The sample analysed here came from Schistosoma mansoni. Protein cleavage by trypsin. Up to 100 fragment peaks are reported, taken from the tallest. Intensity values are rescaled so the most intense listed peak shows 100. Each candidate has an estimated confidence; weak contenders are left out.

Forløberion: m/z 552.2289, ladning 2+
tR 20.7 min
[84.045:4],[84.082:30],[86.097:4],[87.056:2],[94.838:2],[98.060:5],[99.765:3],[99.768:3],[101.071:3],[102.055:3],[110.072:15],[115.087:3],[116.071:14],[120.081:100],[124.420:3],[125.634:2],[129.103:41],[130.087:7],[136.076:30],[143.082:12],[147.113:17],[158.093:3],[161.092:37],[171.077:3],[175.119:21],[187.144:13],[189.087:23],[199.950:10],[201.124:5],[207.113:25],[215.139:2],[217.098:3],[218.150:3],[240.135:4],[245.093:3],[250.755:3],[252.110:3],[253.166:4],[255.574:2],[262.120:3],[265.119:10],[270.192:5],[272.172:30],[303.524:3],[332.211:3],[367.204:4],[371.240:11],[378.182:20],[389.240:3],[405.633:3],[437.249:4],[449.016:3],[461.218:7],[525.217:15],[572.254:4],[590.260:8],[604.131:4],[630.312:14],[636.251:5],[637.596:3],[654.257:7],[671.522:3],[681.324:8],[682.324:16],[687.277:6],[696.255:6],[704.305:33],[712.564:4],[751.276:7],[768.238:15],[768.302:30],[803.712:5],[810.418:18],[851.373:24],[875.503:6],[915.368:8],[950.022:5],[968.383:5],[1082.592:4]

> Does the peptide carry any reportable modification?
Yes, list oxidation on M6 and carbamidomethylation on C7.

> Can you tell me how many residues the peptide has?
Residues: 9.

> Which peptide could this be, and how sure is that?
TSFNEM(+15.99)C(+57.02)AK
Probability: 99%

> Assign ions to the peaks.
84.045,imm E-H2O
84.082,imm K-NH3
87.056,imm N
102.055,imm E
120.081,imm F
129.103,y1-H2O
130.087,y1-NH3
147.113,y1
161.092,a2
171.077,b2-H2O
189.087,b2
201.124,y2-NH3
218.150,y2
378.182,y3
461.218,y4-CH4SO
525.217,y4
590.260,y5-CH4SO
636.251,y5-H2O
654.257,y5
704.305,y6-CH4SO
751.276,y6-NH3
768.302,y6
851.373,y7-CH4SO
915.368,y7

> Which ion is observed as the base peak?
m/z 120.081 is due to imm F, that is, the immonium ion of phenylalanine.